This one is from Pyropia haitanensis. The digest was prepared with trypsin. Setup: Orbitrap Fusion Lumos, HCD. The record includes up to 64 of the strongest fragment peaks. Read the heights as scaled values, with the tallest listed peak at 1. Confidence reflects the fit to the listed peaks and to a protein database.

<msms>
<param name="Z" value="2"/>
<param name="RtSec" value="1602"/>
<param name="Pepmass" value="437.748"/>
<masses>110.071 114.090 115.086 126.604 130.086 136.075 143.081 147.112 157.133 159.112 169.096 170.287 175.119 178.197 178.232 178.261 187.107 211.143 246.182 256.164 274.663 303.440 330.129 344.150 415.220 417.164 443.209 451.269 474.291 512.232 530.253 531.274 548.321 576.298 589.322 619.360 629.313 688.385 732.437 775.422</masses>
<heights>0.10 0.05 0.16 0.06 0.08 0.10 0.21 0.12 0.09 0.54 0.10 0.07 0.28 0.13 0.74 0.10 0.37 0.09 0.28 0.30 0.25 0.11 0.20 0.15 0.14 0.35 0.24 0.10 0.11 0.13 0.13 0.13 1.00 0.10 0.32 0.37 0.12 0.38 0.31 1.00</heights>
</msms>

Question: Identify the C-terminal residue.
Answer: Lysine, K.

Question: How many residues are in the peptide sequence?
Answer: 8 residues long.

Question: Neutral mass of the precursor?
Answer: The neutral mass is 873.481 Da, from (m/z − 1.00728) × 2.

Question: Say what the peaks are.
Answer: [(130.09, "y(1)-NH3"), (147.11, "y(1)"), (159.11, "a(2)"), (169.10, "b(2)-H2O"), (187.11, "b(2)"), (246.18, "y(2)"), (330.13, "VDD internal"), (417.16, "SVDD internal"), (443.21, "VDDI internal"), (474.29, "y(4)"), (589.32, "y(5)"), (629.31, "b(6)"), (688.39, "y(6)"), (775.42, "y(7)")]

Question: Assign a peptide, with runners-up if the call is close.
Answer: VSVDDIVK
Posterior probability: 0.99
Other possibilities: none

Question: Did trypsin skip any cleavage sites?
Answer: No, none.